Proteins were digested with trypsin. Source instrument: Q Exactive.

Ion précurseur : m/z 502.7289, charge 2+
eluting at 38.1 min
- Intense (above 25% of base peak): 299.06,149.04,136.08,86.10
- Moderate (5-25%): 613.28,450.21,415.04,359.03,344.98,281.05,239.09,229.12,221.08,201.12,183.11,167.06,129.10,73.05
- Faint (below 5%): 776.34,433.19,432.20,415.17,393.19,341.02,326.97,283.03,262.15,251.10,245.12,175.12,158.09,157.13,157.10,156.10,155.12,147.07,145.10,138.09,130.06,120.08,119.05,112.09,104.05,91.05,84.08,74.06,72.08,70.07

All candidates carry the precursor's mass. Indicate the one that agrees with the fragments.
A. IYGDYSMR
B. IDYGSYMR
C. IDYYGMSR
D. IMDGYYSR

Answer: C (IDYYGMSR). Counting the matched b and y ions gives 2 for A, 4 for B, 7 for C and 2 for D.

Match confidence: 0.99
Ion assignments: y1 175.12, y2 262.15, y3 393.19, y4 450.21, y5 613.28, y6 776.34, b2 229.12, y1-NH3 158.09, y2-NH3 245.12, y4-H2O 432.20, y4-NH3 433.19, a2 201.12, imm(L/I) 86.10, imm(M) 104.05, imm(R-NH3) 112.09, imm(Y) 136.08